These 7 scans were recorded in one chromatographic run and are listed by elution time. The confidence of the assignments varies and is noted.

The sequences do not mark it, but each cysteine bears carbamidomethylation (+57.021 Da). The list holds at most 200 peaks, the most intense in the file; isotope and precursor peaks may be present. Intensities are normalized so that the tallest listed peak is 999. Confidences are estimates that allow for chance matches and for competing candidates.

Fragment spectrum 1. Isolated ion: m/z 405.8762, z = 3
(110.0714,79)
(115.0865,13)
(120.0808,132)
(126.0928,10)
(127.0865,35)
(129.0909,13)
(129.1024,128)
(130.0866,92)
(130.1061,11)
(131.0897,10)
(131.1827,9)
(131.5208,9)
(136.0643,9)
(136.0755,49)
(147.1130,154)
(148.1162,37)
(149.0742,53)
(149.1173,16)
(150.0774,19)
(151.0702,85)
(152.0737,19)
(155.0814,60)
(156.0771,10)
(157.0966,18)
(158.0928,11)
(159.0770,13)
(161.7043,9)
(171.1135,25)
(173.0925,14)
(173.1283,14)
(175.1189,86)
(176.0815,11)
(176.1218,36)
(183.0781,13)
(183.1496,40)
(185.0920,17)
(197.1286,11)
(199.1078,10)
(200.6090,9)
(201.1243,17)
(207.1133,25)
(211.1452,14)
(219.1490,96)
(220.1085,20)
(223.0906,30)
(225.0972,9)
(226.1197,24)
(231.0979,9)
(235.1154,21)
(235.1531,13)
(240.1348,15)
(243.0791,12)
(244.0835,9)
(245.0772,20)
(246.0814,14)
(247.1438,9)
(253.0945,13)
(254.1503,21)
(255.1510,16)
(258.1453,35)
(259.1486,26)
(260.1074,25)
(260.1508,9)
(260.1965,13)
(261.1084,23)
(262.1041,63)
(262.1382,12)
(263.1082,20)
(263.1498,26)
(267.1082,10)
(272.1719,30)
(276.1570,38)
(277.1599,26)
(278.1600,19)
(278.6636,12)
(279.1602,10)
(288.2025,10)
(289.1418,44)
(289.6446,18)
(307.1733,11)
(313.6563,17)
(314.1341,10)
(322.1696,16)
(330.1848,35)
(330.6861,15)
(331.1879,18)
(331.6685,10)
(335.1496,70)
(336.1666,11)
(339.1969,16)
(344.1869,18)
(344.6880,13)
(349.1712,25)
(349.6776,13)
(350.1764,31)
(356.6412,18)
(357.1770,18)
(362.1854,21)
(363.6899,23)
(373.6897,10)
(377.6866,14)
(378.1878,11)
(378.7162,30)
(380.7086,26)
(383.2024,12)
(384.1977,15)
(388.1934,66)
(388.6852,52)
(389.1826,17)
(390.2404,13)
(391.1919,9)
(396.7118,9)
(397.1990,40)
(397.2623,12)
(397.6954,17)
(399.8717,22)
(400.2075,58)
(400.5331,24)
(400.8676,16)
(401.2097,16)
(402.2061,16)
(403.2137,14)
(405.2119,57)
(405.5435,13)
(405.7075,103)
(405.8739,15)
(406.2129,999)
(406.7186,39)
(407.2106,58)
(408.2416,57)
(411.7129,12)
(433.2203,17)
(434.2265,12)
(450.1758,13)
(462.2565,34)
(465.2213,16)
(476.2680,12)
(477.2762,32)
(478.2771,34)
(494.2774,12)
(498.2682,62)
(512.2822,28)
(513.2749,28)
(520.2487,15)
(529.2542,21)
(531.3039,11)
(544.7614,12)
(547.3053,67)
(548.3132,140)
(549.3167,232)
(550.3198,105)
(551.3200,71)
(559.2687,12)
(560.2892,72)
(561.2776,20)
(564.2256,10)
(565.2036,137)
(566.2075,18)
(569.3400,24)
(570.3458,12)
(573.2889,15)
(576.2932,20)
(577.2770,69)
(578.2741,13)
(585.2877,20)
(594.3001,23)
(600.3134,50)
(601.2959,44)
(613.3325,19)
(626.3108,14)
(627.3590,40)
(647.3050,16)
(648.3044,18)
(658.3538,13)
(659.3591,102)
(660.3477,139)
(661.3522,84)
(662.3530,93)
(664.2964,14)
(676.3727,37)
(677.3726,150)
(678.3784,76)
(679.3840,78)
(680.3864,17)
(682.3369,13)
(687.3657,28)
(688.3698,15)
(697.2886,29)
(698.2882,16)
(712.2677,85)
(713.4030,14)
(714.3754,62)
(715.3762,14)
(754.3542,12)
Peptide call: [+26.0157]-VHHEPQLSDK
Match confidence: less likely
Marked peaks:
110.0714 imm(H)
126.0928 b1
129.1024 y1-H2O
130.0866 y1-NH3
130.1061 y1-H2O 13C
131.0897 y1-NH3 13C
147.1130 y1
148.1162 y1 13C
200.6090 b3²⁺
235.1531 a2
262.1382 y2
263.1498 b2
313.6563 b5²⁺
344.1869 y6²⁺
344.6880 y6²⁺ 13C
349.1712 y3
377.6866 b6²⁺
378.1878 b6²⁺ 13C
399.8717 precursor-H2O³⁺
400.2075 b3
401.2097 b3 13C
405.8739 precursor³⁺
462.2565 y4
529.2542 b4
573.2889 y5-NH3
626.3108 b5
687.3657 y6
688.3698 y6 13C
754.3542 b6

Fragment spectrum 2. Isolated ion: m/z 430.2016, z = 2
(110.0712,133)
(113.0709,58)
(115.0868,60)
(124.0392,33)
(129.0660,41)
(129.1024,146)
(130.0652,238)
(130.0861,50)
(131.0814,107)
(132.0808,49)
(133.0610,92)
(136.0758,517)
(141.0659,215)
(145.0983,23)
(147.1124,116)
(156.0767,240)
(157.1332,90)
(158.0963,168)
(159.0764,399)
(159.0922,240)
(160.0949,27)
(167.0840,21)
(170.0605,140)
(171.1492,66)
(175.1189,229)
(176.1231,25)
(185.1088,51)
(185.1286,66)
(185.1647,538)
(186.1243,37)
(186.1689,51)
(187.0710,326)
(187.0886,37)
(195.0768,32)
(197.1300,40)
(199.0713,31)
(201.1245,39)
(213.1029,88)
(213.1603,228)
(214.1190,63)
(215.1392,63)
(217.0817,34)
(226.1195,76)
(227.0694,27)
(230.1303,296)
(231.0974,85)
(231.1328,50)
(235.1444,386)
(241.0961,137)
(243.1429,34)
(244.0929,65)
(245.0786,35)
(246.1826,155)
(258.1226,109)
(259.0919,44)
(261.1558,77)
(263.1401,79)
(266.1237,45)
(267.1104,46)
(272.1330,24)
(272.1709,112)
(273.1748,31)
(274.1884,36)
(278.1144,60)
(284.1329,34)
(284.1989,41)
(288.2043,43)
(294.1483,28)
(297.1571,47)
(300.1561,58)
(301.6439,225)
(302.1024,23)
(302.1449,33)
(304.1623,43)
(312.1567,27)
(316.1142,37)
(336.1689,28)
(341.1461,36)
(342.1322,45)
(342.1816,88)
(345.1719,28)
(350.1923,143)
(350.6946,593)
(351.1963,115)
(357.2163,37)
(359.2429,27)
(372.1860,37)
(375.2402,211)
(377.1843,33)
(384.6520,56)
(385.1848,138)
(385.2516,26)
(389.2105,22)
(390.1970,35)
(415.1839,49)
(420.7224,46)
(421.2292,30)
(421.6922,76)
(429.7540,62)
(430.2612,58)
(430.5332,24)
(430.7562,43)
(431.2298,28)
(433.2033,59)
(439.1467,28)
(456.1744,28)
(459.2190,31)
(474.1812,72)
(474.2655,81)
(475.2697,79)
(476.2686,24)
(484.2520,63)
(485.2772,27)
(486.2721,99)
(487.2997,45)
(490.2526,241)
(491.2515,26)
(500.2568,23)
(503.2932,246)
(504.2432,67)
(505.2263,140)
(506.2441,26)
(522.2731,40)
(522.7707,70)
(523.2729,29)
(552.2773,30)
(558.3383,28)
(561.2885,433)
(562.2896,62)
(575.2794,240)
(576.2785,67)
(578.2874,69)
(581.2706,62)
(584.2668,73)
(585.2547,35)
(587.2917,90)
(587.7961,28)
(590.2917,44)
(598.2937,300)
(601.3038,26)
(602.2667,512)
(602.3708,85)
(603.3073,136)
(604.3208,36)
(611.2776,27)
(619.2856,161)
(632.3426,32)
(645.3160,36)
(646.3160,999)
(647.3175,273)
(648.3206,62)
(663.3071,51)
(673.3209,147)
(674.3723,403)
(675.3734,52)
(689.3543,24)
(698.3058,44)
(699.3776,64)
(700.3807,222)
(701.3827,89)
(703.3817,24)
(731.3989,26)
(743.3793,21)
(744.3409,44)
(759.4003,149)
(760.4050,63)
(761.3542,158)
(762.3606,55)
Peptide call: WAPN[+0.9840]ENK
Match confidence: more likely than not
Marked peaks:
129.1024 y1-H2O
130.0861 y1-NH3
147.1124 y1
159.0922 imm(W)
160.0949 imm(W) 13C
230.1303 a2
231.1328 a2 13C
243.1429 y2-H2O
258.1226 b2
261.1558 y2
301.6439 y5²⁺
302.1449 y5²⁺ 13C
372.1860 y3-H2O
390.1970 y3
421.6922 precursor-NH3²⁺
505.2263 y4
584.2668 y5-H2O
585.2547 y5-NH3
602.2667 y5
673.3209 y6

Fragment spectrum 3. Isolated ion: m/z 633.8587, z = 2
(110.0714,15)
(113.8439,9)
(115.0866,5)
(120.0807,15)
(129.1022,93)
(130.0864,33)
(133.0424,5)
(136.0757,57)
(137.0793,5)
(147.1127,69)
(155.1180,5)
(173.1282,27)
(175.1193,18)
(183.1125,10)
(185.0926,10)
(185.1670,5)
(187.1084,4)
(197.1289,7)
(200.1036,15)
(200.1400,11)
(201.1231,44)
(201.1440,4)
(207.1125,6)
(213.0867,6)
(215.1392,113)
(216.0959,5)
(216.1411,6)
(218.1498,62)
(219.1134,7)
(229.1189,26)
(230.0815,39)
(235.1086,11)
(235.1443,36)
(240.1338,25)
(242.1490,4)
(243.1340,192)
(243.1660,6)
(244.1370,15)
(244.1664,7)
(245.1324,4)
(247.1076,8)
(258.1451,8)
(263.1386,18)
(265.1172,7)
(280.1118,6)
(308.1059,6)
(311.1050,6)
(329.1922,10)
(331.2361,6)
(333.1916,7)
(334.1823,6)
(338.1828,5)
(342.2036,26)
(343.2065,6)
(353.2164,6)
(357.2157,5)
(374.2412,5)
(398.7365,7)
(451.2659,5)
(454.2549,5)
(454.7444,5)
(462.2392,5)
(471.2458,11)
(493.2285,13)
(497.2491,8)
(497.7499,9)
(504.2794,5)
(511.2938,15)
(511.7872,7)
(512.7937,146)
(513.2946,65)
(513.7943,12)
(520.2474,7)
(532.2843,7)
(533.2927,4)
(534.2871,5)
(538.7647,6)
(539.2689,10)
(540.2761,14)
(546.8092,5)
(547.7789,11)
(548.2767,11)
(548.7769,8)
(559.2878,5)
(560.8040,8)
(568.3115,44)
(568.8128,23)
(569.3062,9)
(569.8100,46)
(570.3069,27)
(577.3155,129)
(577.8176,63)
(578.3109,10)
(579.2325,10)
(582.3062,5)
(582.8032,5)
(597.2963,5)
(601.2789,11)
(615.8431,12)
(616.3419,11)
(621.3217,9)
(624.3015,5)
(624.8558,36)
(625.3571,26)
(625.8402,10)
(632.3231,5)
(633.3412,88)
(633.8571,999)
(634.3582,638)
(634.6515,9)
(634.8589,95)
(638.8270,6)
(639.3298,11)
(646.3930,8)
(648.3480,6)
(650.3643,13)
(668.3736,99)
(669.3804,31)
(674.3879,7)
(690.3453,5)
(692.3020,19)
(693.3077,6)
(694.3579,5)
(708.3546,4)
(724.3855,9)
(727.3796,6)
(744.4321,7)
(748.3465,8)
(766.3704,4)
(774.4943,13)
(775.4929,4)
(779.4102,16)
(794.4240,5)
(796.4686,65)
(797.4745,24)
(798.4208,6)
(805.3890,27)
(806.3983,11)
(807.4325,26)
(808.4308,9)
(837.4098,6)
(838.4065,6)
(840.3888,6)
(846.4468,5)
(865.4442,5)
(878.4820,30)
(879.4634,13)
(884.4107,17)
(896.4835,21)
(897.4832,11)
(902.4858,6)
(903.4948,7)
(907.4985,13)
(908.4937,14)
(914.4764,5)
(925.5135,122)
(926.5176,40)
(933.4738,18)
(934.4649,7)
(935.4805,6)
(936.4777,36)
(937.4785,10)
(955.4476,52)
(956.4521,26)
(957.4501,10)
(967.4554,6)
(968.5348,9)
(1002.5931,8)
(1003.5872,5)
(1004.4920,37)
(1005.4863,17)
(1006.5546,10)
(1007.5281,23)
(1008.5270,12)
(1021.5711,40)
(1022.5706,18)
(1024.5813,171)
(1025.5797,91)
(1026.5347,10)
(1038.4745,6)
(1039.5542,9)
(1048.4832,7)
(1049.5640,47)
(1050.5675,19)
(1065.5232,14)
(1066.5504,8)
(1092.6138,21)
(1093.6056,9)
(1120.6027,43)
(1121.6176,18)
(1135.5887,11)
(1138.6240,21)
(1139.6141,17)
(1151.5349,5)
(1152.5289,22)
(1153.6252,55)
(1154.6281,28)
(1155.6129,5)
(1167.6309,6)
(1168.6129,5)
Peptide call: IEVEKPFAIAK + a sodium ion in place of a proton (+21.982 Da) (site open)
Match confidence: highly likely
Marked peaks:
120.0807 imm(F)
129.1022 y1-H2O
130.0864 y1-NH3
147.1127 y1
200.1400 y2-H2O
201.1231 y2-NH3
215.1392 a2
216.1411 a2 13C
218.1498 y2
219.1134 int(FA)
229.1189 int(EV)
243.1340 b2
244.1370 b2 13C
331.2361 y3
342.2036 b3
343.2065 b3 13C
454.2549 y8-H2O²⁺
454.7444 y8-NH3²⁺
493.2285 b4
504.2794 y9-NH3²⁺
512.7937 y9²⁺
513.2946 y9²⁺ 13C
513.7943 y9²⁺ 13C2
560.8040 b10²⁺
568.3115 y10-H2O²⁺
568.8128 y10-H2O²⁺ 13C
577.3155 y10²⁺
577.8176 y10²⁺ 13C
621.3217 b5
624.8558 precursor-H2O²⁺
625.3571 precursor-H2O²⁺ 13C
633.8571 precursor²⁺
634.3582 precursor²⁺ 13C
634.8589 precursor²⁺ 13C2
646.3930 y6
774.4943 y7
775.4929 y7 13C
865.4442 b7
907.4985 y8-H2O
908.4937 y8-NH3
925.5135 y8
926.5176 y8 13C
936.4777 b8
937.4785 b8 13C
1021.5711 a9
1022.5706 a9 13C
1024.5813 y9
1025.5797 y9 13C
1049.5640 b9
1050.5675 b9 13C
1092.6138 a10
1120.6027 b10
1153.6252 y10
1154.6281 y10 13C

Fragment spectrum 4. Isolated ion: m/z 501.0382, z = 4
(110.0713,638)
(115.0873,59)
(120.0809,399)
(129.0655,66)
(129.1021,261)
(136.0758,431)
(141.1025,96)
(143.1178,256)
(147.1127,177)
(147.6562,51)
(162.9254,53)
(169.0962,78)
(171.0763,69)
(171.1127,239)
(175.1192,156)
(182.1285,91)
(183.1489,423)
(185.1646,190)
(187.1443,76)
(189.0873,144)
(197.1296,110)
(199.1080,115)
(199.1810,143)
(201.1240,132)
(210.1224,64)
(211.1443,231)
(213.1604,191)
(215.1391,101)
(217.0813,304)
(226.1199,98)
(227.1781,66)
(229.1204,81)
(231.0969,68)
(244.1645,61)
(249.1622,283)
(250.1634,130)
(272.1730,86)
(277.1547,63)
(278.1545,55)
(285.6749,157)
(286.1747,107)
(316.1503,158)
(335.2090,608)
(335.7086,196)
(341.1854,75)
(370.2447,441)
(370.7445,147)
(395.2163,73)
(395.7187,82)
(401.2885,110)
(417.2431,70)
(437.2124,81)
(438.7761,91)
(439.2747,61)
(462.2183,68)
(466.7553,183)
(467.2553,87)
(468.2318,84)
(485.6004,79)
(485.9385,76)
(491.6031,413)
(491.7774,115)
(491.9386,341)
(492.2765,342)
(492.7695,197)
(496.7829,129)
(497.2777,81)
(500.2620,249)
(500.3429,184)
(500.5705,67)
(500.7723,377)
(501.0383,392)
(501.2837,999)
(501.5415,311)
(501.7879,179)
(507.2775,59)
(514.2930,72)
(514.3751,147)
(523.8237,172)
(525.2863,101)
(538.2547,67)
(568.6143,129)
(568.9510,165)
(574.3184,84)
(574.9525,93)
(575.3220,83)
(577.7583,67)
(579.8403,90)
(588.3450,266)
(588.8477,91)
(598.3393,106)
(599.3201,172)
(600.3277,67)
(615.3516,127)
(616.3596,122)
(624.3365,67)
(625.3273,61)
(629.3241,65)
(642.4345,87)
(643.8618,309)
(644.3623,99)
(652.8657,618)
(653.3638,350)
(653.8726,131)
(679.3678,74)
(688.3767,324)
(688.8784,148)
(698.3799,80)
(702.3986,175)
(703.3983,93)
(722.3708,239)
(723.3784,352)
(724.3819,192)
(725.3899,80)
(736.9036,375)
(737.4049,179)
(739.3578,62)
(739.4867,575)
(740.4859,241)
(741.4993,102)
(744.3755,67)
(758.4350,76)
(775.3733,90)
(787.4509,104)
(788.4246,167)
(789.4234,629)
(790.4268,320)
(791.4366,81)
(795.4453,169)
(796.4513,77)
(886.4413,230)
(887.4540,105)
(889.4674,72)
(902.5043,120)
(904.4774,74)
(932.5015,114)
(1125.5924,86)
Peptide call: no reliable match

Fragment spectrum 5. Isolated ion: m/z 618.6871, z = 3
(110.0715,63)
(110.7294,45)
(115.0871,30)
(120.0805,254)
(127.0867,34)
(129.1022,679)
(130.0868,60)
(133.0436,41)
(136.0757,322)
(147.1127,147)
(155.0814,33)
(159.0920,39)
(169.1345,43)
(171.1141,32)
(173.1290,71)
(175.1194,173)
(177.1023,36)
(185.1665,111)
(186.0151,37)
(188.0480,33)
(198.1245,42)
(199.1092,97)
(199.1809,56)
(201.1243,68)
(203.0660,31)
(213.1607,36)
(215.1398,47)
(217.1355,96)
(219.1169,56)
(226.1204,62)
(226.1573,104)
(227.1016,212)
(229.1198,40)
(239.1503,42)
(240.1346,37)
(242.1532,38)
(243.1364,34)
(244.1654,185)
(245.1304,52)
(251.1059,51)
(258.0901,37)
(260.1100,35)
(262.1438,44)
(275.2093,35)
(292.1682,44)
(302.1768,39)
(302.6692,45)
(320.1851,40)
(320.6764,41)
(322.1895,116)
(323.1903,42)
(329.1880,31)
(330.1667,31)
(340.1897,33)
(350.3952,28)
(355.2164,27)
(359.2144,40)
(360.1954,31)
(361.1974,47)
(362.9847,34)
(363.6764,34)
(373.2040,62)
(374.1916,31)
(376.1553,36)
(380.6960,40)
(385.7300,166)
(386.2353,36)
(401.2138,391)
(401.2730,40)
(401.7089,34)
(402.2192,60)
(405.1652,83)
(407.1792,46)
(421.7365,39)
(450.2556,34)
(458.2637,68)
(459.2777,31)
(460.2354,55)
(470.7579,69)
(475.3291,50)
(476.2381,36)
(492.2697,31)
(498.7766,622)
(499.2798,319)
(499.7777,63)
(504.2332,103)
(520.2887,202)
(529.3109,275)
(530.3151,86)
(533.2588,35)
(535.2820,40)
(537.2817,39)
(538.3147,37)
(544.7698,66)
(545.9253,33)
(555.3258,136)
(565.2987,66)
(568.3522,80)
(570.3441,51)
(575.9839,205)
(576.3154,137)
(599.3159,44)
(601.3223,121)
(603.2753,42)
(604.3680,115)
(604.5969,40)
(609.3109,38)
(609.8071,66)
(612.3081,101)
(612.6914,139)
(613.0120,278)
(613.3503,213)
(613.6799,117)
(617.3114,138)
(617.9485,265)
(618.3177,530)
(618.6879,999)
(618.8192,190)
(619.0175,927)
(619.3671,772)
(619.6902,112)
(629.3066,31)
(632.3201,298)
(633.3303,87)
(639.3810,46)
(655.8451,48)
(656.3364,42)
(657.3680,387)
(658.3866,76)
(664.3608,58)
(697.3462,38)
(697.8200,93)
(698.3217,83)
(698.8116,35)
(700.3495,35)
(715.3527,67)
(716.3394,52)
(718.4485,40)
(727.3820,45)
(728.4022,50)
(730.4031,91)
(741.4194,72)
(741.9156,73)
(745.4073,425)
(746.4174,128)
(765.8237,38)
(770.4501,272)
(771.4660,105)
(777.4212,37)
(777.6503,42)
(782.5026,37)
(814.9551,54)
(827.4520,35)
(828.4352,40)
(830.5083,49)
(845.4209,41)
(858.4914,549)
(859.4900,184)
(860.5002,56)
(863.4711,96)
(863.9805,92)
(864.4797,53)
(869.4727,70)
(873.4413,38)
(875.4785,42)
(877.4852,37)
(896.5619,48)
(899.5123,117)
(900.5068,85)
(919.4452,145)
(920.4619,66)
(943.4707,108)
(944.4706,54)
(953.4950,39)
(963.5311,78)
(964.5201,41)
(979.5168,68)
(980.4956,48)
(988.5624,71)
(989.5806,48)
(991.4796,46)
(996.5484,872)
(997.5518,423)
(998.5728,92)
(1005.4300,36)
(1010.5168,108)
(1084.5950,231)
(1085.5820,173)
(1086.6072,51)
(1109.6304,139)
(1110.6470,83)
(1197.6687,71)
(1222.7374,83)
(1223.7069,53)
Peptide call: KPFCVILPEIQKPER
Match confidence: highly likely
Marked peaks:
120.0805 imm(F)
133.0436 imm(C(cam))
175.1194 y1
185.1665 int(VI-CO)
199.1092 int(PE-CO)
213.1607 int(VI)
215.1398 int(EI-CO)
217.1355 int(PF-CO)
226.1573 b2
227.1016 int(PE)
243.1364 int(EI)
245.1304 int(PF)
320.1851 y5-H2O²⁺
320.6764 y5-NH3²⁺
329.1880 y5²⁺
340.1897 int(LPE)
355.2164 b3-H2O
373.2040 b6²⁺
385.7300 y6²⁺
386.2353 y6²⁺ 13C
401.2138 y3
402.2192 y3 13C
450.2556 y7²⁺
498.7766 y8²⁺
499.2798 y8²⁺ 13C
499.7777 y8²⁺ 13C2
529.3109 y4
530.3151 y4 13C
533.2588 b4
555.3258 y9²⁺
575.9839 y14³⁺
576.3154 y14³⁺ 13C
613.0120 precursor-NH3³⁺
613.3503 precursor-NH3³⁺ 13C
613.6799 precursor-NH3³⁺ 13C2
617.3114 int(PFCVI)
632.3201 b5
657.3680 y5
741.4194 y12²⁺
741.9156 y12²⁺ 13C
745.4073 b6
746.4174 b6 13C
770.4501 y6
814.9551 y13²⁺
858.4914 b7
859.4900 b7 13C
860.5002 b7 13C2
863.4711 y14²⁺
863.9805 y14²⁺ 13C
864.4797 y14²⁺ 13C2
979.5168 y8-NH3
996.5484 y8
997.5518 y8 13C
1084.5950 b9
1109.6304 y9
1197.6687 b10

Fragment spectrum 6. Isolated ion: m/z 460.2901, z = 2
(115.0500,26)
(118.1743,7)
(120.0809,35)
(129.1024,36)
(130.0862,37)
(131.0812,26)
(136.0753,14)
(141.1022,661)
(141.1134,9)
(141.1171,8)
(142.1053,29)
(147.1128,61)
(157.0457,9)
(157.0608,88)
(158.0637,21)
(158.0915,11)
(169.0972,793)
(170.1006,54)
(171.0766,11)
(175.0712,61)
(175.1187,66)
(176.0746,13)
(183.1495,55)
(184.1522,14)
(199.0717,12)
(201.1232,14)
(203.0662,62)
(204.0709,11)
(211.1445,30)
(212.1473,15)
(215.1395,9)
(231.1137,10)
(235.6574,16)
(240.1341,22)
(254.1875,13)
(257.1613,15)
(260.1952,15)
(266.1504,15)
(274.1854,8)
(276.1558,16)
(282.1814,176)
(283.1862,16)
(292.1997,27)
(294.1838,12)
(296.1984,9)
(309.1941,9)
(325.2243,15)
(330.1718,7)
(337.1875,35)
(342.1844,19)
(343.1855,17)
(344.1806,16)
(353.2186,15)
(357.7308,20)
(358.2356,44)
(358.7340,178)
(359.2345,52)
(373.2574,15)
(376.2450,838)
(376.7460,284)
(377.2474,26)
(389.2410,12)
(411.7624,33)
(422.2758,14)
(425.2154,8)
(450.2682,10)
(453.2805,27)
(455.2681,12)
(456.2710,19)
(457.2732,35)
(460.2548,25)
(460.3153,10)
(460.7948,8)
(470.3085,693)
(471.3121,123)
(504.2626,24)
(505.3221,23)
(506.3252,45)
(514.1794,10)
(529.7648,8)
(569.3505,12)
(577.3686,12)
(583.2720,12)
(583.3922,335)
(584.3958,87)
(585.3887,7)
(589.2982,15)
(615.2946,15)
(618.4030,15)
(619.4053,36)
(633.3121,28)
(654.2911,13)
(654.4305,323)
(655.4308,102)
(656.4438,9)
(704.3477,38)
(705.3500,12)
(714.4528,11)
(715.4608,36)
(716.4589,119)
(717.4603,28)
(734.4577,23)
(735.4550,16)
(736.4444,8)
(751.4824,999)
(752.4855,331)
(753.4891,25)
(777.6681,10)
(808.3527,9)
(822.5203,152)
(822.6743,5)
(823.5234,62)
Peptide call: PAPALPVVR
Match confidence: almost certain
Marked peaks:
141.1022 a2
142.1053 a2 13C
158.0915 y1-NH3
169.0972 b2
170.1006 b2 13C
175.1187 y1
183.1495 int(LP-CO)
184.1522 int(LP-CO) 13C
211.1445 int(LP)
235.6574 y4²⁺
240.1341 int(APA)
257.1613 y2-NH3
266.1504 b3
274.1854 y2
282.1814 int(PAL)
283.1862 int(PAL) 13C
292.1997 y5²⁺
296.1984 int(PVV)
309.1941 a4
337.1875 b4
353.2186 int(APAL)
373.2574 y3
376.2450 y7²⁺
376.7460 y7²⁺ 13C
377.2474 y7²⁺ 13C2
411.7624 y8²⁺
422.2758 a5
450.2682 b5
453.2805 y4-NH3
470.3085 y4
471.3121 y4 13C
577.3686 int(PALPVV)
583.3922 y5
584.3958 y5 13C
654.4305 y6
655.4308 y6 13C
734.4577 y7-NH3
735.4550 y7-NH3 13C
751.4824 y7
752.4855 y7 13C
753.4891 y7 13C2
822.5203 y8
823.5234 y8 13C

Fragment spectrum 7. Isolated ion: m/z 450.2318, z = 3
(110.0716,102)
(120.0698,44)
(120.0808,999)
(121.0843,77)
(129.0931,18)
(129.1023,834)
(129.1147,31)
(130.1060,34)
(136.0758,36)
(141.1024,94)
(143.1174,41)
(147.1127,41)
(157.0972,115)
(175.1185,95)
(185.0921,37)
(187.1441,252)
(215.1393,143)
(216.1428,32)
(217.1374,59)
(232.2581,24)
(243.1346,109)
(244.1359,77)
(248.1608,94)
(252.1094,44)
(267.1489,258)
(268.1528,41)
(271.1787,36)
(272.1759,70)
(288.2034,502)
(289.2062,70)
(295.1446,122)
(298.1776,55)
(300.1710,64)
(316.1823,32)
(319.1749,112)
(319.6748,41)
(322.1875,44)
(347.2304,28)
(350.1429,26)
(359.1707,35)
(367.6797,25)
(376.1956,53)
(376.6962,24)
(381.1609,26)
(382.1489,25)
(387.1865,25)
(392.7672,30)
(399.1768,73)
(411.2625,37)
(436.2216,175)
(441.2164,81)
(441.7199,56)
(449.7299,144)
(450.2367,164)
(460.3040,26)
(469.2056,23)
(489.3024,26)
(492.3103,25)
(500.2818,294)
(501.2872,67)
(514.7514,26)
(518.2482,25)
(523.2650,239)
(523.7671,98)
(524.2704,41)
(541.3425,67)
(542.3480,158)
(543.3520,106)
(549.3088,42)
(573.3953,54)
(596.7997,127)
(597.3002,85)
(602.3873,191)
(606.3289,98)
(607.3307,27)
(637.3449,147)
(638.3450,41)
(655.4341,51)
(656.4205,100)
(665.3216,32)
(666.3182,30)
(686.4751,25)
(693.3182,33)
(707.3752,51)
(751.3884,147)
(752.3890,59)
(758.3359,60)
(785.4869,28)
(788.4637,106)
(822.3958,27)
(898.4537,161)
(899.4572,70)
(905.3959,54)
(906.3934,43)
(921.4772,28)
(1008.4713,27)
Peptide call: GVFFFNHPDLR
Match confidence: almost certain
Marked peaks:
110.0716 imm(H)
120.0808 imm(F)
121.0843 imm(F) 13C
129.1023 a2
129.1147 imm(R)
130.1060 a2 13C
157.0972 b2
175.1185 y1
252.1094 int(NH)
267.1489 int(FF-CO)
268.1528 int(FF-CO) 13C
271.1787 y2-NH3
288.2034 y2
289.2062 y2 13C
295.1446 int(FF)
319.1749 y5²⁺
319.6748 y5²⁺ 13C
367.6797 y6-NH3²⁺
376.1956 y6²⁺
376.6962 y6²⁺ 13C
399.1768 int(FNH)
441.2164 y7-NH3²⁺
441.7199 y7-NH3²⁺ 13C
500.2818 y4
501.2872 y4 13C
514.7514 y8-NH3²⁺
523.2650 y8²⁺
523.7671 y8²⁺ 13C
524.2704 y8²⁺ 13C2
596.7997 y9²⁺
597.3002 y9²⁺ 13C
637.3449 y5
638.3450 y5 13C
751.3884 y6
752.3890 y6 13C
898.4537 y7
899.4572 y7 13C

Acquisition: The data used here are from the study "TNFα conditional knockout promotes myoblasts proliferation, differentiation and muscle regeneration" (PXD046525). Derived from Mus musculus. The study asks how loss of TNFα in muscle affects myoblast differentiation and which proteins in the TNFα pathway change. Primary myoblasts from floxed control and TNFα conditional knockout mice were differentiated for 2 days, and their nuclear and cytoplasmic proteins were profiled separately. Nuclear/cytoplasmic protein kit extraction, sonication, acetone precipitation, trypsin digestion, DTT/IAA; nanoLC (EASY-nLC 1200, 25 cm C18, 90 min gradient) on Orbitrap Exploris 480 with FAIMS (-45/-65 V), DDA top-25 HCD. Sample details: material: primary myoblasts; genotype: floxed control (Tnf flox); time: 2 days differentiation; extract: nuclear protein fraction. The proteins underwent trypsin digestion. Data were collected with HCD fragmentation on Orbitrap Exploris 480.